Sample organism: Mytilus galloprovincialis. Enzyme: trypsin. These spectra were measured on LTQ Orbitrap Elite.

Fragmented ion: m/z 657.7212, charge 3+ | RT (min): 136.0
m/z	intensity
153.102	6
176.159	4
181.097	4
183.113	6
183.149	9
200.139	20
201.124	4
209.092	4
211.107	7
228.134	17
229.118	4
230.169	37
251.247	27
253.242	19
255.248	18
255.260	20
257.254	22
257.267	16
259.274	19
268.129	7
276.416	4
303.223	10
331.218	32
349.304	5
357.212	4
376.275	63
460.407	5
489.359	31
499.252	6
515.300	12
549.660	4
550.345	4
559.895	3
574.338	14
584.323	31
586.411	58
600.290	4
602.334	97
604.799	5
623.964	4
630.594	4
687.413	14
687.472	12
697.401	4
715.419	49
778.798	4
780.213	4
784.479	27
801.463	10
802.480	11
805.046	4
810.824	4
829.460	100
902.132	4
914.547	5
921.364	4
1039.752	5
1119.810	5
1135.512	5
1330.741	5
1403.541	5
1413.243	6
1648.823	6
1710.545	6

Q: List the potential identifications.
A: (tmt)-TPSSININLDTPIK(tmt)
Estimated confidence: 99%
Not ruled out: none found

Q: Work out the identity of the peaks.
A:
mz,ion
829.460,b6+
602.334,b4+
376.275,y1+
586.411,y3+
715.419,b5+
230.169,intact tag
331.218,b1+
584.323,b4-H2O+
489.359,y2+
784.479,y5-H2O+
200.139,IN-CO internal
228.134,IN internal
574.338,a4+
515.300,b3+
802.480,y5+
801.463,a6+
303.223,a1+
499.252,PSSIN internal
183.113,SI-H2O internal
229.118,LD internal
697.401,b5-H2O+
201.124,SI internal

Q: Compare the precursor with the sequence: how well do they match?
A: Calculated m/z 657.7224 implies an error of -1.8 ppm.

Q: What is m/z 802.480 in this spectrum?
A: At m/z 802.480 the ion is y5+, which denotes the last 5 residues (DTPIK), charge 1+.

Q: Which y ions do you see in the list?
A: y1, y2, y3 and y5.

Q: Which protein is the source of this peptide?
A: VWFD domain-containing protein (MGAL_10B092382A, A0A8B6HNF8), residues 1710 to 1723; it is shared, with other genes numbering 1.